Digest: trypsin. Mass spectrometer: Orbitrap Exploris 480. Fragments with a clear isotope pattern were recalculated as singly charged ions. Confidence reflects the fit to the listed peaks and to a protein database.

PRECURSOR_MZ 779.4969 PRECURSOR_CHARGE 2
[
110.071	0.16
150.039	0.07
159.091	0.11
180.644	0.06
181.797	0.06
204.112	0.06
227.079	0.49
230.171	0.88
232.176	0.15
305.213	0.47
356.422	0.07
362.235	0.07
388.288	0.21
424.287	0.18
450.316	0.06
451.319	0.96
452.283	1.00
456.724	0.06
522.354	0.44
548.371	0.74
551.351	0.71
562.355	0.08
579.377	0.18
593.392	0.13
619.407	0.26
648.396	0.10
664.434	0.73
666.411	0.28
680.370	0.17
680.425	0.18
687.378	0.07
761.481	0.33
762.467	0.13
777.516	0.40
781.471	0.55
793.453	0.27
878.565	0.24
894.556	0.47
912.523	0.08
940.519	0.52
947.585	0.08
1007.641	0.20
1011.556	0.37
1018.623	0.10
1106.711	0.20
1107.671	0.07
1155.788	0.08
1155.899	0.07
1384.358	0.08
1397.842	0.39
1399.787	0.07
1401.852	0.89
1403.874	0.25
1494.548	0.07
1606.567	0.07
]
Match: (+304.21)-FVLITSAAK(+304.21)
Certainty: 99%
Close rivals: n/a
PTMs: a TMTpro tag on the N-terminus and a TMTpro tag on K9 | Chemical formula: C61[13C]14H126N12[15N]4O18 | Precursor error: +0.3 ppm | Bond coverage: 8 of 8 | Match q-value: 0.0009 | Neutral mass: 1556.979 Da | Stretches of unproven order: none
Ions assigned: 305.213 cleaved tag, 424.287 a1, 451.319 y1, 452.283 b1, 522.354 y2, 551.351 b2, 593.392 y3, 664.434 b3, 680.425 y4, 777.516 b4, 781.471 y5, 878.565 b5, 894.556 y6, 947.585 b6-H2O, 1007.641 y7, 1018.623 b7-H2O, 1106.711 y8, 1107.671 b8